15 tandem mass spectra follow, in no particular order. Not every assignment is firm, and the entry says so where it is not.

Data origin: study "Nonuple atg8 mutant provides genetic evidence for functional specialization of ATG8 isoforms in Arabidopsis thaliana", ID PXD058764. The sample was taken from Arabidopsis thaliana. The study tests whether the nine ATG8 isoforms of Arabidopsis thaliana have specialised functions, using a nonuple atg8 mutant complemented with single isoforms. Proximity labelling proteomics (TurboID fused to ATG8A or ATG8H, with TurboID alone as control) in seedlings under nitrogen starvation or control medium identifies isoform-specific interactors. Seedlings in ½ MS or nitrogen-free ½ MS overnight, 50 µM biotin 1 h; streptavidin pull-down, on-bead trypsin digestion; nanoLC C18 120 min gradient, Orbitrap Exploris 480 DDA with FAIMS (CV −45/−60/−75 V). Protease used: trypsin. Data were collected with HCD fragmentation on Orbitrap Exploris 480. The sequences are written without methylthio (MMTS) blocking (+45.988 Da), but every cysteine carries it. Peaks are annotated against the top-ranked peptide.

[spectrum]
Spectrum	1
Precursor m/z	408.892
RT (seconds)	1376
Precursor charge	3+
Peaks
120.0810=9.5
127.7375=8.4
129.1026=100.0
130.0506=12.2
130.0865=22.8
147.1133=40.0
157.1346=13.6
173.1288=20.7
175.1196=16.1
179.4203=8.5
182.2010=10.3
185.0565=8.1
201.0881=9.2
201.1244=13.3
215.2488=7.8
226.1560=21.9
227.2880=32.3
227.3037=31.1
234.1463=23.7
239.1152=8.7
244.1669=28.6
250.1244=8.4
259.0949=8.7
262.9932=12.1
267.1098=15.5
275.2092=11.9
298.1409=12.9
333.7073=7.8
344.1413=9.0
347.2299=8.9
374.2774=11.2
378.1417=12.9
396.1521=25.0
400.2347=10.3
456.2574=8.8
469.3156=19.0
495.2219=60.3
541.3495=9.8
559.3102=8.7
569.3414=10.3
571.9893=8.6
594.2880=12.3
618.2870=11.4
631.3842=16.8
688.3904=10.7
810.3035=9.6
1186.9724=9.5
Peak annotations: y1 (147.1133), y2 (275.2092), y3 (374.2774), y5 (631.3842), b2 (267.1098), b3 (396.1521), b4 (495.2219), b5 (594.2880), y1-H2O (129.1026), y1-NH3 (130.0865), b3-H2O (378.1417), a2 (239.1152)
Proposed sequence: HEEVVEQVKK
Confidence: 98%
Modified residues: none
Neutral mass: 1223.654 Da

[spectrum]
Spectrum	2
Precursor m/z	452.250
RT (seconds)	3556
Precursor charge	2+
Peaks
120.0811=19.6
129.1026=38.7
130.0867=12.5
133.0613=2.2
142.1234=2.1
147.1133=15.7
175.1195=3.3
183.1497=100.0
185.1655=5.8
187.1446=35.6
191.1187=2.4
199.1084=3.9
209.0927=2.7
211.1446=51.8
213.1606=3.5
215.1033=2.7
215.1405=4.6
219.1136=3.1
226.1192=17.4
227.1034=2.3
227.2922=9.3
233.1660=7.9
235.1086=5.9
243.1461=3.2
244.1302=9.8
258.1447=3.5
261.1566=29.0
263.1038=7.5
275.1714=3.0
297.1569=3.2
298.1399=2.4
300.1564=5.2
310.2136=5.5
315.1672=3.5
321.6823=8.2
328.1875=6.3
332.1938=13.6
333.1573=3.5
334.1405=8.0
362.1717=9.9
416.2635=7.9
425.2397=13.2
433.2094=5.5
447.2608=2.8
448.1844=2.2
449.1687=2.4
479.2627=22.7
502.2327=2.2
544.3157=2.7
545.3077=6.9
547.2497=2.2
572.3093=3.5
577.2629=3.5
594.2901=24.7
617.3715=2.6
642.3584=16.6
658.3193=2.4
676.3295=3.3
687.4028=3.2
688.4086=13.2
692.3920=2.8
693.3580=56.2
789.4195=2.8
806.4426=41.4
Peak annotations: nothing assigned
Proposed sequence: unknown
Neutral mass: 902.485 Da

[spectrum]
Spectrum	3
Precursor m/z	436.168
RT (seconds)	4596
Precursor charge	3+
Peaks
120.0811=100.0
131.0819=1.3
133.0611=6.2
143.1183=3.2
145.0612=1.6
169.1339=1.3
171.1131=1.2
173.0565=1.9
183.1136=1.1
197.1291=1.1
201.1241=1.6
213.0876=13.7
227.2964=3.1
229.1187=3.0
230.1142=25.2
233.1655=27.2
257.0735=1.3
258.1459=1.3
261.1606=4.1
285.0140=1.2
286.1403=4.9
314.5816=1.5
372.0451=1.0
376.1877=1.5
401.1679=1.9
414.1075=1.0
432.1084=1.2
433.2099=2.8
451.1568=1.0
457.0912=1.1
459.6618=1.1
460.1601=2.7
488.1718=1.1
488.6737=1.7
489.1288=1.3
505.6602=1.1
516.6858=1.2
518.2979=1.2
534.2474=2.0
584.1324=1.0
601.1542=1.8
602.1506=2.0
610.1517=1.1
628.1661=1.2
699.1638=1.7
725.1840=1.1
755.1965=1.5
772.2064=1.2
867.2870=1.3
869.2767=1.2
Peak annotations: nothing assigned
Proposed sequence: none found
Neutral mass: 1305.482 Da

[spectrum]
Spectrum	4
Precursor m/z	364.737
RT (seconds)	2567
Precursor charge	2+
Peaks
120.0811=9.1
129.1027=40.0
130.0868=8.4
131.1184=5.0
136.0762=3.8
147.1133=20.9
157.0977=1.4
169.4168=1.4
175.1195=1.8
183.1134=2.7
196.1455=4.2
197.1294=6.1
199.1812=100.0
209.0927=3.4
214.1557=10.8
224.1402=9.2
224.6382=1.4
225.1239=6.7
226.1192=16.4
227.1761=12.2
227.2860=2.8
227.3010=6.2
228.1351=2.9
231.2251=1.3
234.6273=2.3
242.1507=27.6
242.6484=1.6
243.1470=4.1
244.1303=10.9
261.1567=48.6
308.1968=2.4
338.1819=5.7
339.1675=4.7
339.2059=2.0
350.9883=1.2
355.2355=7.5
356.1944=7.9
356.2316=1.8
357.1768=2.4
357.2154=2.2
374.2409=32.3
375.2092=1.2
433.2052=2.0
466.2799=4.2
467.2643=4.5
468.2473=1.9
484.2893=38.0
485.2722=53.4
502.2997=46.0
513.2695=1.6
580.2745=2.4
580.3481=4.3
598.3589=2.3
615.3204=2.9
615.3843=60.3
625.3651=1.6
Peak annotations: nothing assigned
Proposed sequence: unassigned
Neutral mass: 727.459 Da

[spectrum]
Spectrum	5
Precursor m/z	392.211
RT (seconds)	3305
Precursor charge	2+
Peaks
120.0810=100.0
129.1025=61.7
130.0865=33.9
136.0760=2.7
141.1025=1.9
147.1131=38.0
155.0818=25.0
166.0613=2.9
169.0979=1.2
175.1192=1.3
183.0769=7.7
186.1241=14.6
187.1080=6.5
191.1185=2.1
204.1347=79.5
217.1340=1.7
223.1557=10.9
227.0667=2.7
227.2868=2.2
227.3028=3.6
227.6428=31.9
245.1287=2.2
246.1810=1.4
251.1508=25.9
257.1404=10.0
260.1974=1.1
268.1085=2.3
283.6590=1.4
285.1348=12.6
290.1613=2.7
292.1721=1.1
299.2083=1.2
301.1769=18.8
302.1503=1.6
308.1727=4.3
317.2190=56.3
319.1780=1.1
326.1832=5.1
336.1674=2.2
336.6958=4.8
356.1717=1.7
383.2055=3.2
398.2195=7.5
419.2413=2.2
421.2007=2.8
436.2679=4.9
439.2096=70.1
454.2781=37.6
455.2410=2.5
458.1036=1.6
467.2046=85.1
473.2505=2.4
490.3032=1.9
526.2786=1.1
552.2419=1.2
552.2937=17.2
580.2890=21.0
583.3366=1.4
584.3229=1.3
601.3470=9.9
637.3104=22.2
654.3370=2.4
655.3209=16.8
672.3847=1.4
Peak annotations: y1 (147.1131), y2 (204.1347), y3 (317.2190), b3 (336.1674), b4 (467.2046), b5 (580.2890), b6 (637.3104), y1-H2O (129.1025), y1-NH3 (130.0865), y2-H2O (186.1241), y2-NH3 (187.1080), y3-H2O (299.2083), a3 (308.1727), a4 (439.2096), a5 (552.2937), precursor-H2O^2+ (383.2055)
Proposed sequence: THPMIGK
Confidence: 30%
Could also be: anything else (70%)
Neutral mass: 782.407 Da

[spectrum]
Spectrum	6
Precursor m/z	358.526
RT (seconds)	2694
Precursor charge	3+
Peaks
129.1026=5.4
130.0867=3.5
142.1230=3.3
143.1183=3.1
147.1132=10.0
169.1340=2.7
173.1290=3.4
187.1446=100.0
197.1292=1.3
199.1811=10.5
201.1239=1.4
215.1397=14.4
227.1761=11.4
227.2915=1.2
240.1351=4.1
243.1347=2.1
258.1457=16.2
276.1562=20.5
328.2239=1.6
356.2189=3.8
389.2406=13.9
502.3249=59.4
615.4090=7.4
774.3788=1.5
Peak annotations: y1 (147.1132), y6 (774.3788), b2 (201.1239), y1-H2O (129.1026), y1-NH3 (130.0867), a2 (173.1290)
Proposed sequence: VTVEFDHVK
Confidence: 60%
Could also be: anything else (40%)
Neutral mass: 1072.556 Da

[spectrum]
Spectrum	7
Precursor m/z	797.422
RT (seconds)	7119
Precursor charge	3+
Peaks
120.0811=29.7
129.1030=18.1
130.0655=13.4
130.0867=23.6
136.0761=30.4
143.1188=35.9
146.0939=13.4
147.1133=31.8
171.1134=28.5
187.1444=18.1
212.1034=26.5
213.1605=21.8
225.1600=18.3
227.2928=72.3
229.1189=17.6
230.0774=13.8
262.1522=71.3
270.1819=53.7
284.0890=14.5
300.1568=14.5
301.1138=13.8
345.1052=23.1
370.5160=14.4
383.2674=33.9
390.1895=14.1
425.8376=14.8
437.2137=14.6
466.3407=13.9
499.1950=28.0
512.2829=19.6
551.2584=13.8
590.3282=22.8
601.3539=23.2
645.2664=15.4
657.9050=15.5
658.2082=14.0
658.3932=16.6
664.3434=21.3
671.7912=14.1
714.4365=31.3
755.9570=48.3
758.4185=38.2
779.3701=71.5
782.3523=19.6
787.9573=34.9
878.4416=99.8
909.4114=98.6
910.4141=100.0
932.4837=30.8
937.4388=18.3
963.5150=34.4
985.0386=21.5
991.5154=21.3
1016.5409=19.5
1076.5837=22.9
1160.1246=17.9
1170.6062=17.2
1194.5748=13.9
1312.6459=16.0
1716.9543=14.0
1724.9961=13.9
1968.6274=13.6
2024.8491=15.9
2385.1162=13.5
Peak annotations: nothing assigned
Proposed sequence: no reliable match
Neutral mass: 2389.244 Da

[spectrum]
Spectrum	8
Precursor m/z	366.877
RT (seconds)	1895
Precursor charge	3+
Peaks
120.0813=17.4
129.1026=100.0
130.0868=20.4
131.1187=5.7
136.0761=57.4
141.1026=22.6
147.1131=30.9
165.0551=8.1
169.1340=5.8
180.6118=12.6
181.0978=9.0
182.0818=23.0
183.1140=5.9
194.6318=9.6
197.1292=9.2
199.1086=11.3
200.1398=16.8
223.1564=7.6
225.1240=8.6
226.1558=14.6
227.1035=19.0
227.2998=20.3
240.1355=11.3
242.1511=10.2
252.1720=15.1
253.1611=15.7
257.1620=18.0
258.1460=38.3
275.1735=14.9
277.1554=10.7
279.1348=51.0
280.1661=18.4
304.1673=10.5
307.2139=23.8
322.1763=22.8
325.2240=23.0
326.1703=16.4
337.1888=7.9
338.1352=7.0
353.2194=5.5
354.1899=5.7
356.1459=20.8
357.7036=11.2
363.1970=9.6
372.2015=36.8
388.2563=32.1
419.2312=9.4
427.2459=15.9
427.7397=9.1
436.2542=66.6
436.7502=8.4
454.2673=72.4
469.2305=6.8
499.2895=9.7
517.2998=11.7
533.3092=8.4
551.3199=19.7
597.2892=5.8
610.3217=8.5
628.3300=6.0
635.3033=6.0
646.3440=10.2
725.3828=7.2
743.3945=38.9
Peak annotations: y1 (147.1131), y2 (275.1735), y3 (388.2563), y3^2+ (194.6318), y4 (517.2998), y5 (646.3440), y6 (743.3945), y6^2+ (372.2015), y7^2+ (436.2542), y1-H2O (129.1026), y1-NH3 (130.0868), y2-H2O (257.1620), y2-NH3 (258.1460), y4-H2O (499.2895), y5-H2O (628.3300), y6-H2O (725.3828), y6-H2O^2+ (363.1970), y7-H2O^2+ (427.2459), y7-NH3^2+ (427.7397), a2 (200.1398), internal PEE-H2O (338.1352), internal PEE (356.1459), internal PEEL (469.2305), internal PEELQ (597.2892)
Proposed sequence: NLKPEELQK
Confidence: 99%
Modified residues: none
Neutral mass: 1097.609 Da

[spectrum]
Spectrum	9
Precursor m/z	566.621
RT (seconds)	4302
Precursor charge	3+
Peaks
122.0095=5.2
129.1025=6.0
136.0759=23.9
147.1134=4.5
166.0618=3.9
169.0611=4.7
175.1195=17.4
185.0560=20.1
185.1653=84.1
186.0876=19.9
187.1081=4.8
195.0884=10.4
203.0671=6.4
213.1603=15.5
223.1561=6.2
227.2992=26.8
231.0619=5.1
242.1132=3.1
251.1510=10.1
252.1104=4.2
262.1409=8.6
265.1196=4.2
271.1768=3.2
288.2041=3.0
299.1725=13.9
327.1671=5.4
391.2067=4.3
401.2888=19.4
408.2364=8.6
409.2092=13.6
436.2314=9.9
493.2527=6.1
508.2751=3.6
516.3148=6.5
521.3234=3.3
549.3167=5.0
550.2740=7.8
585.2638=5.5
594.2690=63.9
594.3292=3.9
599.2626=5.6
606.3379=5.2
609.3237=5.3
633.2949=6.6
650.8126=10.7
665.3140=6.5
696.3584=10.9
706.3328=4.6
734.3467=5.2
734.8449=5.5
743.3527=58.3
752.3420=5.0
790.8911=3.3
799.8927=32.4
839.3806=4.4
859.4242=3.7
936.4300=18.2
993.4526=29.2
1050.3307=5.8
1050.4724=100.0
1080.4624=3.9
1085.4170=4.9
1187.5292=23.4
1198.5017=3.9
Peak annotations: nothing assigned
Proposed sequence: no peptide assigned
Neutral mass: 1696.841 Da

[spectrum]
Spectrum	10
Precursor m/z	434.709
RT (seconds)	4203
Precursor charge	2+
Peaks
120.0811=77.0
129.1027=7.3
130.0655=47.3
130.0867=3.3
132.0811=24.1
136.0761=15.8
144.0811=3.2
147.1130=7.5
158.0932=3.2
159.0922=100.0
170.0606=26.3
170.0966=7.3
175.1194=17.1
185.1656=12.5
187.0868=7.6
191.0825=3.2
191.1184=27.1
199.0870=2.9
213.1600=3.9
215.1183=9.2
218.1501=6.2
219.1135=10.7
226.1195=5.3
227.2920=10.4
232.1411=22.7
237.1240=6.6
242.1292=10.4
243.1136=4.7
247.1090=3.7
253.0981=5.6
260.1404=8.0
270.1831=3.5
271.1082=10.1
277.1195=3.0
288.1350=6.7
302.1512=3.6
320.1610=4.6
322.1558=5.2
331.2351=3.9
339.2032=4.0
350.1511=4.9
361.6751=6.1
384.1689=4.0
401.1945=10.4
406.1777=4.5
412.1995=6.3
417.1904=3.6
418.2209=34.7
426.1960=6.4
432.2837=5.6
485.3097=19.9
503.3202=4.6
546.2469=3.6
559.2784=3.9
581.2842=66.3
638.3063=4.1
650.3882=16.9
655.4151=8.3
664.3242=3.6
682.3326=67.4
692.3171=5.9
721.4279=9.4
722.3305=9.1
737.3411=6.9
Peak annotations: nothing assigned
Proposed sequence: unidentified
Neutral mass: 867.403 Da

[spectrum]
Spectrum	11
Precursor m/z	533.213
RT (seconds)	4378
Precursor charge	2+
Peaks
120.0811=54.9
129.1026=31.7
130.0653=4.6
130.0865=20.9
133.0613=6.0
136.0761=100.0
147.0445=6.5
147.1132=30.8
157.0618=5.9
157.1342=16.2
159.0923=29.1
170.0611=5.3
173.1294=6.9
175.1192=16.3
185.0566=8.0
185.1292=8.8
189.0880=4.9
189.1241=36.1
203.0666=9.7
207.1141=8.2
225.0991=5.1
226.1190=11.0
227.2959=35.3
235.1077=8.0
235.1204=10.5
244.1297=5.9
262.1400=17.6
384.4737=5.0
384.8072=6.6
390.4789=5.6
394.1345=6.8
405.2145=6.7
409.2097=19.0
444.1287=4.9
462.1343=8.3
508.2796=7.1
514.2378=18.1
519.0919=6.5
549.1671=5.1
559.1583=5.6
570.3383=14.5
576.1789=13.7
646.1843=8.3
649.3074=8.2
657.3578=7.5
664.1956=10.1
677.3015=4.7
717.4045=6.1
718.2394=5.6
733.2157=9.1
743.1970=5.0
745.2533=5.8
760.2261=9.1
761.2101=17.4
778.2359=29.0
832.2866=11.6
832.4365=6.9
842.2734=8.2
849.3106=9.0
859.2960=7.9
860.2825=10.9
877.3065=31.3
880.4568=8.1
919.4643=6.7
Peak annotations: nothing assigned
Proposed sequence: none found
Neutral mass: 1064.411 Da

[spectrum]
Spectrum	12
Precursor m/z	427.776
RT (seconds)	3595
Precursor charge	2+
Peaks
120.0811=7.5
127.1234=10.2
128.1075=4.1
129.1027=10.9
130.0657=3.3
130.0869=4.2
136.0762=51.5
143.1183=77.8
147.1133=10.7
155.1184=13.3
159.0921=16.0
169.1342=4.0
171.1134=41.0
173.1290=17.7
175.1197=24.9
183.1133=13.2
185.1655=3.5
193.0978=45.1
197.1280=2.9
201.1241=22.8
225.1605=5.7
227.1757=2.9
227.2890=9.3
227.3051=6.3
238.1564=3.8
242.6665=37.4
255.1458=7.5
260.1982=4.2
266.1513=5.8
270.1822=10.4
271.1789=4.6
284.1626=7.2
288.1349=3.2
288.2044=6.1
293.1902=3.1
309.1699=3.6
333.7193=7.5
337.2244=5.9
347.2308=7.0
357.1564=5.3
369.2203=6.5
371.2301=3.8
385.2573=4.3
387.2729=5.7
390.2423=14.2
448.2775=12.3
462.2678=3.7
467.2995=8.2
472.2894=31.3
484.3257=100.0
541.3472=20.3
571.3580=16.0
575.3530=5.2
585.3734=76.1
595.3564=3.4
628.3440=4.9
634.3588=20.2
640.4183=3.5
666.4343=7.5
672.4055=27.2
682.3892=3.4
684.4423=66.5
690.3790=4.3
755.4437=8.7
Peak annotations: y1 (175.1197), y2 (288.2044), y4 (472.2894), y5 (571.3580), y6 (684.4423), b2 (171.1134), y2-NH3 (271.1789), y6-H2O (666.4343), y6-H2O^2+ (333.7193), a2 (143.1183), internal VPS-H2O (266.1513), internal GLV (270.1822), internal VPS (284.1626)
Proposed sequence: LGLVPSIR
Confidence: 90%
Modified residues: none
Neutral mass: 853.537 Da

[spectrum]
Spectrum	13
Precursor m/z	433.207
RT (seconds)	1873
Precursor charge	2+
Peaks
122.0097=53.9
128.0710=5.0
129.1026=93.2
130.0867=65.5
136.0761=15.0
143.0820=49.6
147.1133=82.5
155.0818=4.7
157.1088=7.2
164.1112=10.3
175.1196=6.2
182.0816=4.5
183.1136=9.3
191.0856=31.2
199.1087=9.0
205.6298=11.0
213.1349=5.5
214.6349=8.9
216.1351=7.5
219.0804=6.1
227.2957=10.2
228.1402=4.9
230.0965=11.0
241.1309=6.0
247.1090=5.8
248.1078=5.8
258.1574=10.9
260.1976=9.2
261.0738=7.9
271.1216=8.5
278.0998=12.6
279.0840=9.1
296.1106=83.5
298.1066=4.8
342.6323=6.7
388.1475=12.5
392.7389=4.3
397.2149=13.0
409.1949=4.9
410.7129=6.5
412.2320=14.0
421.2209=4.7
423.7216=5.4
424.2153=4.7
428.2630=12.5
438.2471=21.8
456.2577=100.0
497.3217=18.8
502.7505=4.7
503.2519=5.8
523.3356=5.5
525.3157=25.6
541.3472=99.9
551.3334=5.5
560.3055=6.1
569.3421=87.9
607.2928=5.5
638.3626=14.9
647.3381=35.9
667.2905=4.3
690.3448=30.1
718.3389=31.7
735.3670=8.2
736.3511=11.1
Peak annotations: nothing assigned
Proposed sequence: unknown
Neutral mass: 864.399 Da

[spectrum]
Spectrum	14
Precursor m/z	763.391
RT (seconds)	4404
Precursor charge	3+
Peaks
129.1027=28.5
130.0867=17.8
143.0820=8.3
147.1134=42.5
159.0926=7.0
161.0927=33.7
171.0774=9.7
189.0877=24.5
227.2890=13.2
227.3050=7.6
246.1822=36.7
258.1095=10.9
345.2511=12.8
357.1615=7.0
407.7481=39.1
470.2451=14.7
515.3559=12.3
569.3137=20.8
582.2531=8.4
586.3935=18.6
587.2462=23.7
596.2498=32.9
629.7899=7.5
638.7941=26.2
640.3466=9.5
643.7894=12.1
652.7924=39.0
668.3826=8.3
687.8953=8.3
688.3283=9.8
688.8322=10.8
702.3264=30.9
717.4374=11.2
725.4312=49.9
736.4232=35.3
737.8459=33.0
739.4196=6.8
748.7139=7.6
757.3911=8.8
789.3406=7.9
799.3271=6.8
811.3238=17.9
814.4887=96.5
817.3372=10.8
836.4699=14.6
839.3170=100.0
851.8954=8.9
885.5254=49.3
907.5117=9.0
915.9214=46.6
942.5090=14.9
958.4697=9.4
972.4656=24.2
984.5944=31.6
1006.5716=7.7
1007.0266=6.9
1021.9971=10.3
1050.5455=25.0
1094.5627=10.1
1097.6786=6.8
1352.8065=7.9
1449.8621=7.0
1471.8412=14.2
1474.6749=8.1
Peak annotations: nothing assigned
Proposed sequence: unassigned
Neutral mass: 2287.151 Da

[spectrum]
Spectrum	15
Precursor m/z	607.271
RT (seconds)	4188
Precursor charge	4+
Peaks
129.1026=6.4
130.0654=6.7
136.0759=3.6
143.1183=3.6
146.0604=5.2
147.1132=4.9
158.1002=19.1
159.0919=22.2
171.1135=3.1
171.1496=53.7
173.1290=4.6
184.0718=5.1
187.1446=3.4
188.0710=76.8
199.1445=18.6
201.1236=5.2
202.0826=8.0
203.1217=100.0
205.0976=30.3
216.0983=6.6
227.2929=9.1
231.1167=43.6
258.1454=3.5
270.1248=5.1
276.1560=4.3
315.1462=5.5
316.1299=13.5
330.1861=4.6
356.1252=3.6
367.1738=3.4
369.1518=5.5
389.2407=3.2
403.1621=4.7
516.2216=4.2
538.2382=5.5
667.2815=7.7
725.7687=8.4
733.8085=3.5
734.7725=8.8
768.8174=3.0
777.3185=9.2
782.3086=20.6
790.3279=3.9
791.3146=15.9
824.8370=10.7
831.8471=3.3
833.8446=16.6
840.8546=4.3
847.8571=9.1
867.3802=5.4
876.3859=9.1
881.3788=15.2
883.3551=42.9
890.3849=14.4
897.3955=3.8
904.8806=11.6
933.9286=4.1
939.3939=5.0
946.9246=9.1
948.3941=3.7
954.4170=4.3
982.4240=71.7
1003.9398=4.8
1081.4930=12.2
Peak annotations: nothing assigned
Proposed sequence: unidentified
Neutral mass: 2425.055 Da